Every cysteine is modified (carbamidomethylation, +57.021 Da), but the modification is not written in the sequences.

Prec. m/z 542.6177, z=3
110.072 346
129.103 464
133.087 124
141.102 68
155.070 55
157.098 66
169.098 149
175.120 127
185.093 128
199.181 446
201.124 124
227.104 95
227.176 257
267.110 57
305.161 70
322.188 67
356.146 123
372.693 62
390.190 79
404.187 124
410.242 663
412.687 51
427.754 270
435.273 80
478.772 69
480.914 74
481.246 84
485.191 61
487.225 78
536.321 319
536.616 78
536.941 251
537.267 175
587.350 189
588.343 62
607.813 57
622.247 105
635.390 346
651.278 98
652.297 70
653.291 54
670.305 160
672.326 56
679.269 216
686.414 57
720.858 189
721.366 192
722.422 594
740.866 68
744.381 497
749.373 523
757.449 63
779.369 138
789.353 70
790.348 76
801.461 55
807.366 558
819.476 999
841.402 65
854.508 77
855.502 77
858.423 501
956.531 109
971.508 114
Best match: KGPEEEHPSVTLFR
How sure: very strong, 99%
Chemical formula: C72H112N20O23 | Precursor error: +6.4 ppm | Intensity explained: 65% | Cleavages seen: 11 of 13 | Protein: Aminoacylase-1 (ACY1, Q03154) | Residues: 4-17 | Protein's organism: Homo sapiens | Measured neutral mass: 1624.831 Da
Assignments: y1 175.12, y2 322.19, y3 435.27, y4 536.32, y5 635.39, y6 722.42, y7 819.48, y7++ 410.24, y8 956.53, y8++ 478.77, y10++ 607.81, y12++ 720.86, y12+++ 480.91, y13++ 749.37, b6 670.31, b7 807.37, b7++ 404.19, y2-NH3 305.16, y7-H2O 801.46, y13-NH3++ 740.87, b2-NH3 169.10, b3-H2O++ 133.09, b6-H2O 652.30, b7-H2O 789.35, b9-H2O++ 487.23, a7 779.37, precursor-H2O+++ 536.62, precursor-NH3+++ 536.94, internal-PS-CO 157.10, internal-PS 185.09, internal-VT 201.12, internal-PE 227.10, internal-EH 267.11, internal-PEE 356.15, internal-PEEE 485.19, internal-PEEEH 622.25, Imm-H 110.07, y12+++ iso1 481.25, y12++ iso1 721.37

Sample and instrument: Taxonomy: Homo sapiens. Fragment ions were generated by HCD.